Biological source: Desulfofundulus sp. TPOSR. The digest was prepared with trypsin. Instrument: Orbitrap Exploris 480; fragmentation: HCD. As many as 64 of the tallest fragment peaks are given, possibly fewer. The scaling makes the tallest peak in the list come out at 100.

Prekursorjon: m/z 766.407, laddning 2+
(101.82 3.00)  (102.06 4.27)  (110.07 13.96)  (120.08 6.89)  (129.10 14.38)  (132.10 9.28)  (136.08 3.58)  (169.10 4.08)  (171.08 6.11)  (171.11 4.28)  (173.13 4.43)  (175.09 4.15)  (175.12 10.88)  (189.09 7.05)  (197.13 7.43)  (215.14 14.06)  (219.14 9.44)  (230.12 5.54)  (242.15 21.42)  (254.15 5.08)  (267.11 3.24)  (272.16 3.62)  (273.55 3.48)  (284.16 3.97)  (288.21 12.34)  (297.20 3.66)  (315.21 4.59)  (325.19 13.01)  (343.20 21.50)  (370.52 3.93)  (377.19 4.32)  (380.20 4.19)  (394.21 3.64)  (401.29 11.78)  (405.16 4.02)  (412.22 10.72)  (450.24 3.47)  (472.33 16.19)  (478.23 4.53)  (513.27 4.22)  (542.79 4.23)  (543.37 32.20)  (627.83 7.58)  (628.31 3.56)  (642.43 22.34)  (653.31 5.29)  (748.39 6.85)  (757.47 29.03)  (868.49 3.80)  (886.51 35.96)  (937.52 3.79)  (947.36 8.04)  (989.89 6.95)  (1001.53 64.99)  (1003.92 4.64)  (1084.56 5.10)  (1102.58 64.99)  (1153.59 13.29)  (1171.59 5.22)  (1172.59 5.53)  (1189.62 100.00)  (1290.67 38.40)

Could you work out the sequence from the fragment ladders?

Precursor m/z 766.407, charge 2+, neutral mass 1530.799 Da.

In the y series, reading runs from the C-terminus and begins at water plus a proton (19.018):
y1 175.12: +156.10 = R
y2 288.21: +113.09 = L/I
y3 401.29: +113.08 = L/I
y4 472.33: +71.04 = A
y5 543.37: +71.04 = A
y6 642.43: +99.06 = V
y7 757.47: +115.04 = D
y8 886.51: +129.04 = E
y9 1001.53: +115.02 = D
y10 1102.58: +101.05 = T
y11 1189.62: +87.04 = S
y12 1290.67: +101.05 = T
Spacing between the final y ion and MH+: 241.14 = possibly L/I + Q

b series, read from the N-terminus, beginning at a proton (1.007):
b(n) 242.15: +241.14 = possibly L/I + Q
b(n) 343.20: +101.05 = T

Combined: [gap 241.14]TSTDEDVAALLR. These steps give only the mass of each gap. Mass does not tell L from I, so L stands for either.

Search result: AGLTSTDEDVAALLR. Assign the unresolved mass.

AGL weighs 241.143, for the gap of 241.14.
Peptide mass: 1530.789 Da (calculated).

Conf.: 0.99
Identified fragments: y1 = 175.12, y2 = 288.21, y3 = 401.29, y4 = 472.33, y5 = 543.37, y6 = 642.43, y7 = 757.47, y8 = 886.51, y9 = 1001.53, y10 = 1102.58, y11 = 1189.62, y12 = 1290.67, b3 = 242.15, b4 = 343.20, y8-H2O = 868.49, y10-H2O = 1084.56, y10-H2O^2+ = 542.79, y11-H2O = 1171.59, y11-NH3 = 1172.59, b4-H2O = 325.19, b5-H2O = 412.22, b6-H2O = 513.27, a4 = 315.21, internal-TS-H2O = 171.08, internal-GL = 171.11, internal-TS = 189.09, internal-LT-H2O = 197.13, internal-LT = 215.14, internal-GLT-H2O = 254.15, internal-GLT = 272.16, internal-TSTD = 405.16, E immonium = 102.06